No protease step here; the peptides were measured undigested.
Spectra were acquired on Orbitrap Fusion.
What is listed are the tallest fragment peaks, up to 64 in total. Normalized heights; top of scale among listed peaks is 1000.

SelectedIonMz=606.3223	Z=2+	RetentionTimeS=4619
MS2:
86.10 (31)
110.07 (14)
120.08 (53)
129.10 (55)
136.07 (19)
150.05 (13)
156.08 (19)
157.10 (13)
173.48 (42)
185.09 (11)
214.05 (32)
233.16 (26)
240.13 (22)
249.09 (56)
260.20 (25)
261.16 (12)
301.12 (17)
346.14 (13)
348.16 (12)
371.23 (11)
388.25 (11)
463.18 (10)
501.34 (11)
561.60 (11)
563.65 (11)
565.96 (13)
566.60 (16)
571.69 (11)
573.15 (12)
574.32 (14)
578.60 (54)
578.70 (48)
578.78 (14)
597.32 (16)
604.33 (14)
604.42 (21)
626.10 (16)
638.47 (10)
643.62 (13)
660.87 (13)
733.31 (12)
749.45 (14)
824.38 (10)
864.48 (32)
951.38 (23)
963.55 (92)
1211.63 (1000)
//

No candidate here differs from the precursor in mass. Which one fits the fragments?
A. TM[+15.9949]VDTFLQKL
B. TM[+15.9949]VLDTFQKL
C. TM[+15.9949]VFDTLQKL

It is A, TM[+15.9949]VDTFLQKL. b and y ions with a match: 10 for A, 7 for B and 8 for C.

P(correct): 99%
Fragment ions: 260.20 (y2+); 388.25 (y3+); 501.34 (y4+); 749.45 (y6+); 864.48 (y7+); 963.55 (y8+); 249.09 (b2+); 348.16 (b3+); 463.18 (b4+); 824.38 (b7+); 371.23 (y3-NH3+); 185.09 (b2-CH4SO+); 574.32 (precursor-CH4SO++); 597.32 (precursor-H2O++); 1211.63 (precursor+); 86.10 (immonium L/I); 120.08 (immonium F)